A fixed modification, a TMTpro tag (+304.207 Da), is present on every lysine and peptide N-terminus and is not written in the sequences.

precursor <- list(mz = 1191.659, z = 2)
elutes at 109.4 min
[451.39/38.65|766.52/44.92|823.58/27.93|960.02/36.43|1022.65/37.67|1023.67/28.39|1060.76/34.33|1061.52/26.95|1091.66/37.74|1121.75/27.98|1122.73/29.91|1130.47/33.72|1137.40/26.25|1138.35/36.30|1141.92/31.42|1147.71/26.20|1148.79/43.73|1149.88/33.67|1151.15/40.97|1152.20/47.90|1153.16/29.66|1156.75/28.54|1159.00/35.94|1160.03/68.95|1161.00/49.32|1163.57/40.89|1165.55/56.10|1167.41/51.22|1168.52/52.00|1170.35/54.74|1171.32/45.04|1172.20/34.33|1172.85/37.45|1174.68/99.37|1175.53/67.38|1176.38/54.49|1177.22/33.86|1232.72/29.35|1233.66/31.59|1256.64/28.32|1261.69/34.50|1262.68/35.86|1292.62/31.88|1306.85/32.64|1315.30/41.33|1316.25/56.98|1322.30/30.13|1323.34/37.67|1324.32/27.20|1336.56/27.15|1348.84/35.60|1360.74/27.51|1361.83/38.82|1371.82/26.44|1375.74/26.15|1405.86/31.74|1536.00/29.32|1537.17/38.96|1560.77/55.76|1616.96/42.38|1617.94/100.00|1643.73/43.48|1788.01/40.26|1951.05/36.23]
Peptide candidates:
1. QYGLGPNGGIVTSLNLFATR (fairly high, 90%)
Modified residues: only the fixed ones
Chemical formula: C101[13C]7H173N27[15N]2O31
Calculated mass: 2381.3028 Da
Backbone bonds with an ion: 7 of 19
Organism: Homo sapiens
Marked peaks: 766.52 (b4); 1148.79 (b9); 1616.96 (y16); 1091.66 (b8); 1022.65 (y9); 1348.84 (y13); 1261.69 (b10); 1149.88 (b9 isotope); 1023.67 (y9 isotope); 1121.75 (y10); 823.58 (b5); 1360.74 (b11)

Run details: Source species: Homo sapiens. Conditions of this sample: strain: HEK293T; material: cultured cells; extract: AHA-labelled newly synthesized proteins, streptavidin enrichment. Protease used: trypsin. Fragmentation: CID; instrument: Orbitrap Fusion Lumos. Expect fragment mass errors of up to 0.5 m/z.